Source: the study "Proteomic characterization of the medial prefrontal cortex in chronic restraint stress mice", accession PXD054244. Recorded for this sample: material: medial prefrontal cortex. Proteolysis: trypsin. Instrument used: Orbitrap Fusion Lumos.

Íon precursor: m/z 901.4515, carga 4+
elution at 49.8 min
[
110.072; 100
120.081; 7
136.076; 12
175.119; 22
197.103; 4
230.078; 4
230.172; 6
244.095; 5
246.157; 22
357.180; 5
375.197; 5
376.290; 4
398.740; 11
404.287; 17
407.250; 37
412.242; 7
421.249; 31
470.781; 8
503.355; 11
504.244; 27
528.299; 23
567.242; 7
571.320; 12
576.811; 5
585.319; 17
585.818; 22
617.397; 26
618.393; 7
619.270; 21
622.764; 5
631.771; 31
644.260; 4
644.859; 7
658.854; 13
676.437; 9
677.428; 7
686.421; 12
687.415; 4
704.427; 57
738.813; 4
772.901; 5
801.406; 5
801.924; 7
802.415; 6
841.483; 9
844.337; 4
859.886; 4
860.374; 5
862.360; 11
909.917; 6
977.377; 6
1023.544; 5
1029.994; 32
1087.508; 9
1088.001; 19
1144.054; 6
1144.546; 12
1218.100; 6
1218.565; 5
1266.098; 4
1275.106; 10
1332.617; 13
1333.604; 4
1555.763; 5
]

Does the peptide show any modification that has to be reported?
Yes, the peptide bears a TMTpro tag on the N-terminus.

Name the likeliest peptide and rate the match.
1. [TMTpro]-VVNSHVDNFLDGALVLEVDERDQDDEEAR	0.99

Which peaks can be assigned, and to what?
110.07 imm. H, 704.43 b4, 1029.99 y18^2, 421.25 b5^2, 631.77 y10^2, 504.24 y4, 617.40 b3, 528.30 b7^2, 175.12 y1, 246.16 y2, 585.82 b8^2 13C, 619.27 y5, 1088.00 y19^2 13C, 585.32 b8^2, 404.29 b1, 658.85 b9^2, 686.42 b4-18, 862.36 y7, 503.36 b2, 676.44 a4, 841.48 b5, 1087.51 y19^2, 470.78 b6^2, 120.08 imm. F, 567.24 y9^2, 412.24 b5-18^2, 1144.05 y20^2, 977.38 y8, 801.41 b12^2, 576.81 b8-17^2, 622.76 y10-18^2, 244.10 internal DQ, 357.18 internal LDGA, 375.20 y3, 772.90 b11^2, 376.29 a1, 687.42 b4-17, 738.81 y12^2, 859.89 y14^2, 844.34 y7-18, 230.08 internal DN, 1266.10 y22-17^2

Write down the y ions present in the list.
y1, y2, y3, y4, y5, y7, y8, y9, y10, y12, y14, y18, y19 and y20.